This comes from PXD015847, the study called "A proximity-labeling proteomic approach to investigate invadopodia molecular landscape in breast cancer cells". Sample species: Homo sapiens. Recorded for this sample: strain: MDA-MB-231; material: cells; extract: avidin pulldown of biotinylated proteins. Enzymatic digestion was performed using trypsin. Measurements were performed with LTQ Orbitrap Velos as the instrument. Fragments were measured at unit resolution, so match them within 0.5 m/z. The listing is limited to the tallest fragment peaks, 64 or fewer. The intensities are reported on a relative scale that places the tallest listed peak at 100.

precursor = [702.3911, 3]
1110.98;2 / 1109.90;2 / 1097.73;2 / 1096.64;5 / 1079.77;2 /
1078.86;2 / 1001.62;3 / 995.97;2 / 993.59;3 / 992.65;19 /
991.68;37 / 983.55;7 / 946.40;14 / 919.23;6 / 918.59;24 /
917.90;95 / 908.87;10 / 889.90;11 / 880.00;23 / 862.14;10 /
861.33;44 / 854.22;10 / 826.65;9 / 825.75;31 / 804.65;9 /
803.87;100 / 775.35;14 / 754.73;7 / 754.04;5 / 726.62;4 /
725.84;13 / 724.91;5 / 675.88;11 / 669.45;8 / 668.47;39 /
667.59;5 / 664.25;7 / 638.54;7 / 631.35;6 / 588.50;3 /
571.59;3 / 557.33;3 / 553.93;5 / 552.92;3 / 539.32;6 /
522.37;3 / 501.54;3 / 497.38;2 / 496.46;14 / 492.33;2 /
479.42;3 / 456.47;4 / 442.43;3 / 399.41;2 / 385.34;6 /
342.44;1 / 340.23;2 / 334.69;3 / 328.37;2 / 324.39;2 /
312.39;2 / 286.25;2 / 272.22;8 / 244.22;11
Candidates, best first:
#1 (cam)-TLLATVDETIPLLPASTHR, 60%
Assigned peaks:
ion	m/z
b15 2+	803.87
y17 2+	917.90
y16 2+	861.33
y6	668.47
y9	991.68
y15 2+	825.75
y9 isotope	992.65
y9 2+	496.46
y14 2+	775.35
y13 2+	725.84
a2	244.22
y17-H2O 2+	908.87
b2	272.22
y6 isotope	669.45
b9-H2O	983.55
b6-H2O	638.54
b3	385.34
b5-H2O	539.32
b10-H2O	1096.64
b4	456.47
y10 2+	552.92
b9 2+	501.54
b9	1001.62
b5	557.33
y5 2+	286.25
b10-H2O isotope	1097.73